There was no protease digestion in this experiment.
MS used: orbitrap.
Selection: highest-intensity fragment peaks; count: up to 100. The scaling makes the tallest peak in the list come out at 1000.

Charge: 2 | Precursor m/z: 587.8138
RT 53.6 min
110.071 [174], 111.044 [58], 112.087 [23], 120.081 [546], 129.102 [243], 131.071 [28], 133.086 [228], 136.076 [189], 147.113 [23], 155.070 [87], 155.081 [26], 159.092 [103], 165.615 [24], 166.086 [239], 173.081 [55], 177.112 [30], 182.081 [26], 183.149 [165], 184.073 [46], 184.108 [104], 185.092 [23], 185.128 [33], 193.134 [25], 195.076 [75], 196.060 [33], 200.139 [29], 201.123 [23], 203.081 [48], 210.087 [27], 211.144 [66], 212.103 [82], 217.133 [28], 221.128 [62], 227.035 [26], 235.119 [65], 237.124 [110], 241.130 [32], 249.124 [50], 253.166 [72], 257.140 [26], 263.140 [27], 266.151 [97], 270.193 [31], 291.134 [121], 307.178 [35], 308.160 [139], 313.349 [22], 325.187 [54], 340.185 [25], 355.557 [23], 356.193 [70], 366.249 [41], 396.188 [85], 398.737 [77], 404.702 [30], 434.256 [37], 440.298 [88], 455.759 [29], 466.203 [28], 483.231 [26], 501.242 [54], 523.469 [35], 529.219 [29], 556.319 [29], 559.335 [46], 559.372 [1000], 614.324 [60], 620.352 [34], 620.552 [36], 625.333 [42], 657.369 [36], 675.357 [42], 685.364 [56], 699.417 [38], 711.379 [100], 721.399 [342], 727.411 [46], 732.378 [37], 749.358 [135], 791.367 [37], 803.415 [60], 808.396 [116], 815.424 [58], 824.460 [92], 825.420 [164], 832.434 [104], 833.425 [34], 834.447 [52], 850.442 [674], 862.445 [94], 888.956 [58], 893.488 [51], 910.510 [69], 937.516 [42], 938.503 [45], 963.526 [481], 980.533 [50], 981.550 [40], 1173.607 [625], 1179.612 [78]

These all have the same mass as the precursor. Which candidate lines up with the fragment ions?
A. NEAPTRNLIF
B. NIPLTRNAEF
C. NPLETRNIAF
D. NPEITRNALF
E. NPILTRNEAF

Option: C; peptide: NPLETRNIAF. Count the b and y ions that match: 1 for A, 3 for B, 12 for C, 8 for D and 7 for E.

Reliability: 0.99
Fragment matches: {"112.087": "immonium R-NH3", "120.081": "immonium F", "166.086": "y1", "184.108": "a2", "195.076": "b2-NH3", "212.103": "b2", "237.124": "y2", "307.178": "b3-H2O", "308.160": "b3-NH3", "325.187": "b3", "340.185": "int PLE", "356.193": "b6^2+", "404.702": "b7-NH3^2+", "501.242": "int ETRN", "620.352": "y5", "711.379": "b6", "721.399": "y6", "808.396": "b7-NH3", "825.420": "b7", "832.434": "y7-H2O", "850.442": "y7", "910.510": "a8", "938.503": "b8", "963.526": "y8"}